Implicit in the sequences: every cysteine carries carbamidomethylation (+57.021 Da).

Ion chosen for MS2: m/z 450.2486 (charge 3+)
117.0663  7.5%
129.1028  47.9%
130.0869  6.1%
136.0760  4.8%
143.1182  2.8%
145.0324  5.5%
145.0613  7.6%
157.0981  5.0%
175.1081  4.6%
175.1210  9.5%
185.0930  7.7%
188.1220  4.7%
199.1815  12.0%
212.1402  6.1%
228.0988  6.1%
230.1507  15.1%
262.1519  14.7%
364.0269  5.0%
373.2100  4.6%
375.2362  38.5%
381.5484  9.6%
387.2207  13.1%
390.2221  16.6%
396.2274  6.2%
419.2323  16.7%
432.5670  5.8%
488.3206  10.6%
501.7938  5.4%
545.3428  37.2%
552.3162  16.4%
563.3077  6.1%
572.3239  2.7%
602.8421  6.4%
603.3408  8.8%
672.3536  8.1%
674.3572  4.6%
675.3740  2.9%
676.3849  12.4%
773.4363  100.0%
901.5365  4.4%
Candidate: GSTTTKPMGLLSR (99%)
Modified residues: none | Formula: C56H101N17O19S | Monoisotopic mass: 1347.7180 Da | Matched intensity: 64% | Backbone bonds with an ion: 11 of 12 | Protein: Sec1 family domain-containing protein 1 (SCFD1, Q8WVM8) | Taxon: Homo sapiens | Measured neutral mass: 1347.724 Da
Identified fragments: 175.1210 (y1), 262.1519 (y2), 375.2362 (y3), 188.1220 (y3++), 488.3206 (y4), 545.3428 (y5), 676.3849 (y6), 773.4363 (y7), 387.2207 (y7++), 901.5365 (y8), 501.7938 (y9++), 552.3162 (y10++), 602.8421 (y11++), 145.0613 (b2), 228.0988 (b3-H2O), 117.0663 (a2), 212.1402 (int. TK-H2O), 230.1507 (int. TK), 603.3408 (y11++ 13C)

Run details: Material from Homo sapiens was analysed. Fragmentation was done with HCD.